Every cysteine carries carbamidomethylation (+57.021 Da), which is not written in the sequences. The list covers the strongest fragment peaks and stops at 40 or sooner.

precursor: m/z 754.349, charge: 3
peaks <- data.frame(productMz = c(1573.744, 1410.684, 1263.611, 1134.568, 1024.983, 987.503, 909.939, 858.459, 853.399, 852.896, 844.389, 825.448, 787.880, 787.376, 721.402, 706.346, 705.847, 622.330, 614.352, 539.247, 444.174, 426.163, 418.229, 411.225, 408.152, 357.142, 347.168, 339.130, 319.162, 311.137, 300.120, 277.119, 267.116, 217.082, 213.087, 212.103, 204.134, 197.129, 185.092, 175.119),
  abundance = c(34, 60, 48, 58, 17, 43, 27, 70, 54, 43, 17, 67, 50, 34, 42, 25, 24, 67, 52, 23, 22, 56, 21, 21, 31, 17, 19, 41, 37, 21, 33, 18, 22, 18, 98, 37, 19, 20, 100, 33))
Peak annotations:
y1 175.119
a2 185.092
b2 213.087
int. FE 277.119
b3 300.120
b4-18 339.130
y3 347.168
b4 357.142
b5-18 426.163
b5 444.174
b6-18 539.247
y5 622.330
y11^2+ 705.847
y11^2+ isotope 706.346
y6 721.402
y12^2+ 787.376
y12^2+ isotope 787.880
y13-17^2+ 844.389
y13^2+ 852.896
y13^2+ isotope 853.399
y7 858.459
y8 987.503
y17^2+ 1024.983
y9 1134.568
y10 1263.611
y11 1410.684
y12 1573.744
Best candidate: [Delta:H(2)C(2)]-ADSGSIMYFEFEHVFKGDR (fairly confident)
Matched intensity: 74%
Source protein: Uncharacterized protein (Fjoh_2155, A5FHY5)
Residues: 79-97
Protein's organism: Flavobacterium johnsoniae
Neutral mass: 2260.025 Da
Residues whose order the peaks leave open: A1-D2, F15-K16, G17-D18

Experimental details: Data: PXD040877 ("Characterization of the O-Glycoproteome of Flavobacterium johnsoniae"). The material is from Flavobacterium johnsoniae UW101. Sample details: strain: UW101; extract: SDS-PAGE gel bands, trypsin digest. Proteins were subjected to digestion with trypsin. Acquired on Orbitrap Fusion Lumos.